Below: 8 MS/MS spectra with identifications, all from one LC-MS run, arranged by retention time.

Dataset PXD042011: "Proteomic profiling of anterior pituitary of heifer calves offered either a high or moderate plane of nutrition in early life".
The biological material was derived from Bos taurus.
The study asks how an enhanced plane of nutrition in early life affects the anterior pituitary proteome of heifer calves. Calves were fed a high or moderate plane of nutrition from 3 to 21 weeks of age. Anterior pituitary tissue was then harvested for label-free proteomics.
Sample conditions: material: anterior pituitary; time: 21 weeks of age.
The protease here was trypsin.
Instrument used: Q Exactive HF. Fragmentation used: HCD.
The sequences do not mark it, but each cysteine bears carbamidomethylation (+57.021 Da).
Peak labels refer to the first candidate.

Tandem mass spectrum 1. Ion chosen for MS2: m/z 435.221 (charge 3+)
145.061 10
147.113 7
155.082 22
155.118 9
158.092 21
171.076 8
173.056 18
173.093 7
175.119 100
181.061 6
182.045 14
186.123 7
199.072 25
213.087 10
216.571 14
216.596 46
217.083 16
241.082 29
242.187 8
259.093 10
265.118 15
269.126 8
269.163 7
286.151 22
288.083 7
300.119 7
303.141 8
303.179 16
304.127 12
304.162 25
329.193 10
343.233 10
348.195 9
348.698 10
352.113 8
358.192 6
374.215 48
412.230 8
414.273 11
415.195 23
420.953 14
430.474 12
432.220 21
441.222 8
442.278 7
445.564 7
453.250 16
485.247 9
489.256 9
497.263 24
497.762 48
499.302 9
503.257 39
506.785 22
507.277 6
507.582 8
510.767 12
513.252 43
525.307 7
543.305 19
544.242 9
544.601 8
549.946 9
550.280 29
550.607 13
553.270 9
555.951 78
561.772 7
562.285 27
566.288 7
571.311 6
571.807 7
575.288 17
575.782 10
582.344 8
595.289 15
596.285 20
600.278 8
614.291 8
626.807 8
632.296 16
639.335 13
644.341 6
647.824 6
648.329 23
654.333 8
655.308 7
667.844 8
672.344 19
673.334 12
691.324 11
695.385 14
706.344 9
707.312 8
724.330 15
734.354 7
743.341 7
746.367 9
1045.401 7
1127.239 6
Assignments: 175.119 y1 +R, 303.179 y2 +Q, 374.215 y3 +A, 503.257 y4 +E, 632.296 y5 +E, 242.187 b2 +KL, 343.233 b3 +T, 414.273 b4 +A, 543.305 b5 +E, 672.344 b6 +E, 158.092 y1-NH3, 286.151 y2-NH3, 485.247 y4-H2O, 614.291 y5-H2O, 743.341 y6-H2O, 525.307 b5-H2O, 654.333 b6-H2O
Likeliest peptide: KLTAEEEEAQR
Certainty: very high, 99%
Matched intensity: 24% | Source protein: Sodium/calcium exchanger 1 (SLC8A2, E1B7D0) | Observed mass: 1302.641 Da

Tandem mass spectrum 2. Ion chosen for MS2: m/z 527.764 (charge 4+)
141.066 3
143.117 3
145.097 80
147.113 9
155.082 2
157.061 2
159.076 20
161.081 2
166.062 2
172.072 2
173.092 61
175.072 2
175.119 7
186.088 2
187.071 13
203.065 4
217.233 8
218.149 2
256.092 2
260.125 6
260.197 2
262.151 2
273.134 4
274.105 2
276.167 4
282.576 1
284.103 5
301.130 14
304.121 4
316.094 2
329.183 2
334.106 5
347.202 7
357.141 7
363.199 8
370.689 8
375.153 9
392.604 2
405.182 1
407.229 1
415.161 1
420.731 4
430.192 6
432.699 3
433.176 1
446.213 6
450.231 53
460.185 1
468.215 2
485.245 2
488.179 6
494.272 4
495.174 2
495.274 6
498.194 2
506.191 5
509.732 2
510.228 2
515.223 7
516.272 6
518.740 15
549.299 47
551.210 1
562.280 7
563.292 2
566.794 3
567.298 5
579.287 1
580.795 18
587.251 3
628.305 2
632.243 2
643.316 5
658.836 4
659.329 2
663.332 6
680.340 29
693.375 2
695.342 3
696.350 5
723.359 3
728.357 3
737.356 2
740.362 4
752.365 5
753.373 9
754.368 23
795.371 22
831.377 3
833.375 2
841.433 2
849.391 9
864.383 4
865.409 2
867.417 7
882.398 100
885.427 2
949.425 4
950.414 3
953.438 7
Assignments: 147.113 y1 +K, 218.149 y2 +A, 562.280 y5 +SQE, 663.332 y6 +T, 849.391 y8 +GE, 753.373 y14^2+, 516.272 b9^2+, 580.795 b10^2+ +E, 658.836 b12^2+ +VG, 723.359 b13^2+ +E, 329.183 y3-H2O, 273.134 y5-NH3^2+, 831.377 y8-H2O
Likeliest peptide: TTRPFRGTNEVGETSQEAK
Certainty: high, 90%
Matched intensity: 10% | Observed mass: 2107.027 Da
Probably co-isolated: TASDMVSTSR (2+, m/z 527.75): 173.092 b2, 175.119 y1, 260.125 b3, 262.151 y2, 363.199 y3, 375.153 b4, 450.231 y4, 506.191 b5, 549.299 y5, 680.340 y6, 795.371 y7, 882.398 y8, 953.438 y9

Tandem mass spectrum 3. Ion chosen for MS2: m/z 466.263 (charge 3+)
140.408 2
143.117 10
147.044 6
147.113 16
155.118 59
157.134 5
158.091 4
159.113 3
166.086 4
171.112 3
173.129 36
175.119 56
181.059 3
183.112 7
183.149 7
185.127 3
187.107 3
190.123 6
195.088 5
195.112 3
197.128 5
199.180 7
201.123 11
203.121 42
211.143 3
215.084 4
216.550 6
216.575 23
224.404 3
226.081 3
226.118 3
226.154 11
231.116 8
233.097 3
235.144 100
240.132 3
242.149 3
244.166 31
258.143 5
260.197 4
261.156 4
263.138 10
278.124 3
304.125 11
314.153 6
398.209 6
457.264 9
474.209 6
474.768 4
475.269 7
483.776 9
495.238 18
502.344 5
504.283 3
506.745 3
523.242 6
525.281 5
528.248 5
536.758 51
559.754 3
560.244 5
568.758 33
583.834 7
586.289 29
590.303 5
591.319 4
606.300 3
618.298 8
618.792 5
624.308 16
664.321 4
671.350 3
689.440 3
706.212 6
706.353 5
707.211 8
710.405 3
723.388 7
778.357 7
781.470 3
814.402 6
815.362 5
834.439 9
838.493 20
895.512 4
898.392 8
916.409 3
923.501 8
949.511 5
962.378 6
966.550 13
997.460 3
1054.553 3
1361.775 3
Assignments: 147.113 y1 +K, 244.166 y2 +P, 781.470 y8, 838.493 y9 +G, 966.550 y10 +Q, 483.776 y10^2+, 583.834 y12^2+ +TV, 231.116 b2 +VM, 1054.553 b11, 226.154 y2-H2O, 949.511 y10-NH3, 475.269 y10-NH3^2+, 314.153 b3-H2O, 203.121 a2
Likeliest peptide: VMTVQGGARPGVPK
Certainty: very high, 99%
Matched intensity: 19% | Source protein: von Willebrand factor A domain-containing protein 2 (VWA2, A0AAA9SUQ2) | Observed mass: 1395.767 Da

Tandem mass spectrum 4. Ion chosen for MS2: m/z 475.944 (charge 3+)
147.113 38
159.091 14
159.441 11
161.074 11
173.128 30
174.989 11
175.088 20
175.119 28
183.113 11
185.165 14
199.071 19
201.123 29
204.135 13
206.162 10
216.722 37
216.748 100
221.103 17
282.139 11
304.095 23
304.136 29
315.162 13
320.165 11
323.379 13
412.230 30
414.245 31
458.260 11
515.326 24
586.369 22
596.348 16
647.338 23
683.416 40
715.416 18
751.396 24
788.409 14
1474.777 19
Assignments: 175.119 y1 +R, 515.326 y4 +IQV, 586.369 y5 +A, 683.416 y6 +P, 414.245 b4, 596.348 b6-H2O
Likeliest peptide: RGSLLSEPAIQVR
Certainty: high, 90%
Matched intensity: 21% | Source protein: Kinesin family member 13B (KIF13B, A0A3Q1NM85) | Observed mass: 1424.810 Da

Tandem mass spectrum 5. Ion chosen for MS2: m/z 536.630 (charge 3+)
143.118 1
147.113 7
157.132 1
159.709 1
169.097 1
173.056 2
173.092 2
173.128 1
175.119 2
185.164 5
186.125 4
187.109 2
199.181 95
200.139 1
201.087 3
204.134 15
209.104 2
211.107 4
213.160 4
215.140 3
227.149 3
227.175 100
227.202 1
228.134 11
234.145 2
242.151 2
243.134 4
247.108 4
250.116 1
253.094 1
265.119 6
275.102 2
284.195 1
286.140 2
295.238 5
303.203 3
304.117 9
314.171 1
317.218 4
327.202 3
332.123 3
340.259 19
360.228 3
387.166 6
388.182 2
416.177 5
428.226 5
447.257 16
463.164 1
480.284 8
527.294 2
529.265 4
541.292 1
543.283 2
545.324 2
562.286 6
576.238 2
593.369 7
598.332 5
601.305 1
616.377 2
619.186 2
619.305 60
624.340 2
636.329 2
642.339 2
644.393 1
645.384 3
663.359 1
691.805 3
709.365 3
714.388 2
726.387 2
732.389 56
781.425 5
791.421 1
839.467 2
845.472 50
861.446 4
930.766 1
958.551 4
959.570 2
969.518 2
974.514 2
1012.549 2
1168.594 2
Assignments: 147.113 y1 +K, 234.145 y2 +S, 428.226 y4 +GH, 527.294 y5 +V, 598.332 y6 +A, 726.387 y7 +Q, 839.467 y8 +L, 1168.594 y11 +EAE, 228.134 b2 +VQ, 327.202 b3 +V, 709.365 y7-NH3, 211.107 b2-NH3, 200.139 a2
Likeliest peptide: VQVLEAELQAVGHSK
Certainty: high, 90%
Matched intensity: 8% | Source protein: Golgin A3 (GOLGA3, A0AAA9SFD3) | Observed mass: 1606.868 Da

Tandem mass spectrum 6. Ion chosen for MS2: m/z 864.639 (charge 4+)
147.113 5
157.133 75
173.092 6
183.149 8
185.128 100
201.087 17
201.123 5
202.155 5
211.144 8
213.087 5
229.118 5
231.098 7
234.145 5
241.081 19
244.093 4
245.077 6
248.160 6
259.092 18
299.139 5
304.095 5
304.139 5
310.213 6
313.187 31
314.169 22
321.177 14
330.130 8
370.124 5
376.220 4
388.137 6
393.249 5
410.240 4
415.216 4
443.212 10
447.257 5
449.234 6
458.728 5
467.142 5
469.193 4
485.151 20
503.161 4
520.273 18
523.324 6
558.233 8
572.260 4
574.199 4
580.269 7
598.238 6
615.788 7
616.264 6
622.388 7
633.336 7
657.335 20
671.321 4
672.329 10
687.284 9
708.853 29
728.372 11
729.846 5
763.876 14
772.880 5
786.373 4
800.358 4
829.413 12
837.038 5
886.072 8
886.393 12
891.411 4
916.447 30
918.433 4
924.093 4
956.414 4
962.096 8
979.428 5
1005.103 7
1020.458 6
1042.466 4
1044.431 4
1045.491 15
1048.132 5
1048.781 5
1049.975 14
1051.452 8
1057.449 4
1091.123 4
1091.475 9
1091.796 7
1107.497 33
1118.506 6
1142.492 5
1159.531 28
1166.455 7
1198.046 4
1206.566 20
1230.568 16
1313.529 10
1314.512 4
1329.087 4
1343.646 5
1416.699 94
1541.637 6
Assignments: 147.113 y1 +K, 234.145 y2 +S, 321.177 y3 +S, 449.234 y4 +Q, 520.273 y5 +A, 657.335 y6 +H, 728.372 y7 +A, 829.413 y8 +T, 415.216 y8^2+, 916.447 y9 +S, 458.728 y9^2+, 1045.491 y10 +E, 1159.531 y11 +N, 580.269 y11^2+, 1230.568 y12 +A, 615.788 y12^2+, 1343.646 y13 +L, 672.329 y13^2+, 729.846 y14^2+ +D, 786.373 y15^2+ +L, 1049.975 y20^2+, 1118.506 y21^2+ +H, 837.038 y24^3+ +DSA, 886.072 y25^3+ +F, 962.096 y27^3+ +DL, 1005.103 y28^3+ +E, 1048.132 y29^3+ +E, 1091.123 y30^3+ +E, 185.128 b2 +LA, 314.169 b3 +E, 443.212 b4 +E, 572.260 b5 +E, 687.284 b6 +D, 800.358 b7 +L, 979.428 b27^3+, 1142.492 y11-NH3, 157.133 a2, 173.092 internal-TA, 201.087 internal-AE, 201.123 internal-DL-CO, 229.118 internal-DL, 231.098 internal-EE-CO, 241.081 internal-EE-H2O, 244.093 internal-NE, 245.077 internal-ED, 259.092 internal-EE, 330.130 internal-AEE, 370.124 internal-EEE-H2O, 388.137 internal-EEE, 503.161 internal-EEED
Likeliest peptide: LAEEEDLFDSAHPEEGDLDLANESTAHAQSSK
Certainty: very high, 99%
Matched intensity: 57% | Observed mass: 3454.527 Da
Probably co-isolated: ALQPIVSEEEWAQTK (2+, m/z 864.94): 248.160 y2, 313.187 b3, 376.220 y3, 410.240 b4, 447.257 y4, 523.324 b5, 622.388 b6, 633.336 y5, 1020.458 y8, 1107.497 y9, 1206.566 y10, 1416.699 y12

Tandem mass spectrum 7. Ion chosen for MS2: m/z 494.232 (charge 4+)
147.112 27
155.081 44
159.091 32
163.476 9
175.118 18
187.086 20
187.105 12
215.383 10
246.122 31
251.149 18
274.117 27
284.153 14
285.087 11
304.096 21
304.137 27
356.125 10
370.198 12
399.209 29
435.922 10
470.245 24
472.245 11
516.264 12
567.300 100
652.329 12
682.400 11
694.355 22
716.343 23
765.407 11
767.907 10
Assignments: 175.118 y1 +R, 399.209 y3 +HS, 470.245 y4 +A, 567.300 y5 +P, 284.153 y5^2+, 716.343 y11^2+, 155.081 b2 +GP, 246.122 internal-SW-CO, 274.117 internal-SW, 159.091 imm W
Likeliest peptide: GPSWDPFRDWYPAHSR
Certainty: high, 90%
Matched intensity: 55% | Source protein: Heat shock protein beta-1 (HSPB1, Q3T149) | Observed mass: 1972.899 Da

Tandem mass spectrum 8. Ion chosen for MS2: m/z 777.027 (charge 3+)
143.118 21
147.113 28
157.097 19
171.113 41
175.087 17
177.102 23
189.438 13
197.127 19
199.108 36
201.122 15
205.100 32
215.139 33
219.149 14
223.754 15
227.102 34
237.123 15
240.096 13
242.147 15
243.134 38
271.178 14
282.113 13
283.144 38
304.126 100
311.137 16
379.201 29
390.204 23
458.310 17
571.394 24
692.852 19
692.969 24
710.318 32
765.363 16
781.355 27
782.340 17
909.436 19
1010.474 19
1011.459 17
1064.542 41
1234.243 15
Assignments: 147.113 y1 +K, 379.201 y3 +MT, 710.318 y6 +EAM, 781.355 y7 +A, 1010.474 y9 +TQ, 311.137 b2 +FY, 782.340 b7, 765.363 y14-H2O^2+, 283.144 a2
Likeliest peptide: FYGEDGLPTPELTQAEAMMTK
Certainty: high, 90%
Matched intensity: 23% | Source protein: Membrane-associated progesterone receptor component 1 (CYB5D2, E1BLU0) | Observed mass: 2328.059 Da